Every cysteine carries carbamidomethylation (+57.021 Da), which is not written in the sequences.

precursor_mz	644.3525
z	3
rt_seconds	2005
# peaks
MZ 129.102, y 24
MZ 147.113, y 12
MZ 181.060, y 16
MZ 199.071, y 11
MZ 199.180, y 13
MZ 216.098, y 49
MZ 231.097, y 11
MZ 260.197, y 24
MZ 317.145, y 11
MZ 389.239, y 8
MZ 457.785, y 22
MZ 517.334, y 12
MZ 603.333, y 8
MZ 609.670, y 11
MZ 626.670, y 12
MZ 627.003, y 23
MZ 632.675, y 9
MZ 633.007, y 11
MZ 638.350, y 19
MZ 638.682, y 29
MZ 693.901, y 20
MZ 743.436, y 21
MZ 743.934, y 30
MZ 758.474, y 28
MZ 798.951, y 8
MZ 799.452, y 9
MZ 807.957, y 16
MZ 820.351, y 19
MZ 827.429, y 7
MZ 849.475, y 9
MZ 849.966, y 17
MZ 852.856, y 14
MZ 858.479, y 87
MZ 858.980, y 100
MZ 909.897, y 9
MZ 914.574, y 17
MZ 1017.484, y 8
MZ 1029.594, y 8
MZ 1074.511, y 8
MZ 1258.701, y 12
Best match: SQTEVKTQDGVIQKEIK, 99%
Formula: C82H143N23O30 | Calculated monoisotopic mass: 1930.0371 Da | Precursor mass error: -0.7 ppm | Explained intensity: 81% | Bond coverage: 13 of 16 | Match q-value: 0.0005 | Order not shown by the fragments: S1-Q2, T7-Q8, I12-Q13
Annotated peaks:
858.980 → y15++ isotope
858.479 → y15++
216.098 → b2
743.934 → y13++ isotope
638.682 → precursor-NH3+++
758.474 → y6
260.197 → y2
129.102 → y1-H2O
457.785 → y8++
743.436 → y13++
693.901 → y12++
638.350 → precursor-H2O+++
849.966 → y15-NH3++
914.574 → y8
807.957 → y14++
147.113 → y1
517.334 → y4
1258.701 → y11
231.097 → int(TE)
317.145 → b3
199.071 → b2-NH3
849.475 → y15-H2O++
799.452 → y14-H2O++ isotope
1029.594 → y9
1074.511 → b10
389.239 → y3
798.951 → y14-H2O++
1017.484 → b9
827.429 → b15-H2O++

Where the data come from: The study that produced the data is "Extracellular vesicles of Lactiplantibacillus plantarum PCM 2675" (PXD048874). Conditions of this sample: organism: Lactiplantibacillus plantarum; strain: PCM 2675; material: extracellular vesicles; medium: MRS agar. The digesting enzyme was trypsin. Data were collected on Q Exactive HF.